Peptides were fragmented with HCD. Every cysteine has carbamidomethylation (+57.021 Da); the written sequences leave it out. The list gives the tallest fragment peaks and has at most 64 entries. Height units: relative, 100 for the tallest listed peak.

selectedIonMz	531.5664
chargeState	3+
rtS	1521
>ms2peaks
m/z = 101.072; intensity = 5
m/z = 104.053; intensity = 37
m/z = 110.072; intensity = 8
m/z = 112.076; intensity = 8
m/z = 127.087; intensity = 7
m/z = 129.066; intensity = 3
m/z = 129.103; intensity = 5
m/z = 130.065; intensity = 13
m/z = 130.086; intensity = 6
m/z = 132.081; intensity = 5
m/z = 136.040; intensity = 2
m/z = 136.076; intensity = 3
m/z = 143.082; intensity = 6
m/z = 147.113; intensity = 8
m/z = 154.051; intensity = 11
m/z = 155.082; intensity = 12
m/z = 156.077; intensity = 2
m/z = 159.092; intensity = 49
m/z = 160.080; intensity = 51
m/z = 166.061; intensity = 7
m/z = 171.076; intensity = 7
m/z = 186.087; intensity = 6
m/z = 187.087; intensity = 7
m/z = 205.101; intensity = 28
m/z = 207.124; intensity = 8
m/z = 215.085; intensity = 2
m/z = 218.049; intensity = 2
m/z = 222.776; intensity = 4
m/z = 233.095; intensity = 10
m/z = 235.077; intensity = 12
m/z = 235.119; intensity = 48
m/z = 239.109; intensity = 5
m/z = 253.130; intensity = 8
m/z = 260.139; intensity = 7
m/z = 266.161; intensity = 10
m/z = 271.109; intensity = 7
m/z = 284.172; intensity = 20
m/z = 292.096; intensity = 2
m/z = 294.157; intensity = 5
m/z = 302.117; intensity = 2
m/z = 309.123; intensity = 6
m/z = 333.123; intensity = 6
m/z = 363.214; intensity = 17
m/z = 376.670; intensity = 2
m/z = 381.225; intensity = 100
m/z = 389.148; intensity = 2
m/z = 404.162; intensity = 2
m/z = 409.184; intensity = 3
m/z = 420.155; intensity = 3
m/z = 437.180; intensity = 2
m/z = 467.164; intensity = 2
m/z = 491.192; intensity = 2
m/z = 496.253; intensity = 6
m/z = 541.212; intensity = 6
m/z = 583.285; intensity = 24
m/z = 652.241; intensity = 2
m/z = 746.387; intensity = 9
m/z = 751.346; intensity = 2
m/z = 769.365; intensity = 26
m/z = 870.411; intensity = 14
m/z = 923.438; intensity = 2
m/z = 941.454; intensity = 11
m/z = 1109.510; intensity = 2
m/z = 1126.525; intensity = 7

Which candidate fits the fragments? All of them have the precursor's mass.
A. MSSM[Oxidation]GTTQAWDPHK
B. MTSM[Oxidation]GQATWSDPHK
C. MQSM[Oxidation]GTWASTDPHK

MTSM[Oxidation]GQATWSDPHK, choice B.

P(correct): 99%
Matched peaks:
| m/z | ion |
|---|---|
| 147.113 | y1 |
| 284.172 | y2 |
| 381.225 | y3 |
| 496.253 | y4 |
| 583.285 | y5 |
| 769.365 | y6 |
| 870.411 | y7 |
| 941.454 | y8 |
| 1126.525 | y10 |
| 233.095 | b2 |
| 467.164 | b4 |
| 652.241 | b6 |
| 129.103 | y1-H2O |
| 130.086 | y1-NH3 |
| 266.161 | y2-H2O |
| 363.214 | y3-H2O |
| 751.346 | y6-H2O |
| 376.670 | y6-NH3++ |
| 923.438 | y8-H2O |
| 1109.510 | y10-NH3 |
| 215.085 | b2-H2O |
| 302.117 | b3-H2O |
| 205.101 | a2 |
| 186.087 | GQ internal |
| 207.124 | PH-CO internal |
| 235.077 | SM[Oxidation] internal |
| 235.119 | PH internal |
| 292.096 | SM[Oxidation]G internal |
| 333.123 | M[Oxidation]GQ internal |
| 389.148 | WSD internal |
| 404.162 | M[Oxidation]GQA internal |
| 420.155 | SM[Oxidation]GQ internal |
| 437.180 | SDPH internal |
| 101.072 | immonium Q |
| 104.053 | immonium M |
| 110.072 | immonium H |
| 159.092 | immonium W |